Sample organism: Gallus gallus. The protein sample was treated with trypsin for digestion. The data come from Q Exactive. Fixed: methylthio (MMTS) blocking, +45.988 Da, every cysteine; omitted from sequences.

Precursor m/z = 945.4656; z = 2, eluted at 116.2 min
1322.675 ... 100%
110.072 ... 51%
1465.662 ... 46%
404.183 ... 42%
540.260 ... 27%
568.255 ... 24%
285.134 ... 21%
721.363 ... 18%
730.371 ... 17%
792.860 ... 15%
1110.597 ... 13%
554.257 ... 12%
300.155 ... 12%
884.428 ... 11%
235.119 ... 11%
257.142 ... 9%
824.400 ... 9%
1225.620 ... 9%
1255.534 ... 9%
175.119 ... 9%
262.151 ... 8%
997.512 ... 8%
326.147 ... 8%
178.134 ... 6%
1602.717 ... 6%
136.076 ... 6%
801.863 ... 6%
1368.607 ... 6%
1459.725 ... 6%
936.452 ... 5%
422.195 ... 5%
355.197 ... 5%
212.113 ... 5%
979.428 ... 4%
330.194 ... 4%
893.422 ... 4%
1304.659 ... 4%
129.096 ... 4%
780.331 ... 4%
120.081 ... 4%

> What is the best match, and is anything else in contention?
LEGMHPDLIYSVSWSR
How sure: firm
Not ruled out: none found

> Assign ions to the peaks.
1322.675: y11
110.072: imm. H
540.260: a5
568.255: b5
721.363: y6
730.371: y12++
1110.597: y9
300.155: b3
884.428: y7
235.119: int. HP
824.400: y14++
1225.620: y10
175.119: y1
262.151: y2
997.512: y8
136.076: imm. Y
1459.725: y12
936.452: parent-H2O++
893.422: b8
1304.659: y11-H2O
780.331: b7

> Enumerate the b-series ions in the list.
b3, b5, b7 and b8.

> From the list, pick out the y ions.
y1, y2, y6, y7, y8, y9, y10, y11, y12 and y14.

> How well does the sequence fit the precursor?
+1.3 ppm, based on a calculated m/z of 945.4644.

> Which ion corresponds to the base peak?
m/z 1322.675 represents y11, namely the last 11 residues (PDLIYSVSWSR), charge 1+.